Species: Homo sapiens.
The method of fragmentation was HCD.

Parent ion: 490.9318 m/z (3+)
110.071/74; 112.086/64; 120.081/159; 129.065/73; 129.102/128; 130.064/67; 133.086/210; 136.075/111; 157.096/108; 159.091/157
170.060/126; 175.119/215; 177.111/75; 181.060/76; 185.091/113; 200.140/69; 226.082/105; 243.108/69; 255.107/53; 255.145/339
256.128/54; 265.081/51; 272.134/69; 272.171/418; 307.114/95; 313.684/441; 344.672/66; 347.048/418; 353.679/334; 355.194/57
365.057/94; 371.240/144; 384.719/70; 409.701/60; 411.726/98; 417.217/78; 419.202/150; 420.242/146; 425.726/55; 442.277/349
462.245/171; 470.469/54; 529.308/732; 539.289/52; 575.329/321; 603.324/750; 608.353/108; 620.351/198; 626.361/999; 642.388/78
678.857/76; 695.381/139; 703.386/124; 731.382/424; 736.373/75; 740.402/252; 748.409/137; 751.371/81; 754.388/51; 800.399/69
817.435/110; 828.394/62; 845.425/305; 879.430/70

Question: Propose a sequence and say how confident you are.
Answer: RDFALQNPSAVPR [high]

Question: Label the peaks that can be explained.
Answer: {"y1 +R": 175.12, "y2 +P": 272.17, "y3 +V": 371.24, "y4 +A": 442.28, "y5 +S": 529.31, "y6 +P": 626.36, "y6++": 313.68, "y7 +N": 740.40, "b2 +RD": 272.13, "b3 +F": 419.20, "b5 +AL": 603.32, "b6 +Q": 731.38, "b7 +N": 845.43, "y2-NH3": 255.15, "y6-H2O": 608.35, "y8-H2O++": 425.73, "b2-NH3": 255.11, "b7-NH3": 828.39, "a5": 575.33, "a6": 703.39, "a7": 817.44, "internal PS-CO": 157.10, "internal PS": 185.09, "internal QN": 243.11, "internal PSA": 256.13, "internal PSAV": 355.19, "immonium R-NH3": 112.09, "immonium F": 120.08}

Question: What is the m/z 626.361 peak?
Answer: The identity of the m/z 626.361 peak is y6: the last 6 residues (PSAVPR), charge 1+.

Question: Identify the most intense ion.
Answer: m/z 626.361: y6, the last 6 residues (PSAVPR), charge 1+.

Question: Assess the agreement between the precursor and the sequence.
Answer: The deviation from the calculated m/z of 490.9319 is -0.2 ppm.

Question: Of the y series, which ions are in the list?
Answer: y1, y2, y3, y4, y5, y6 and y7.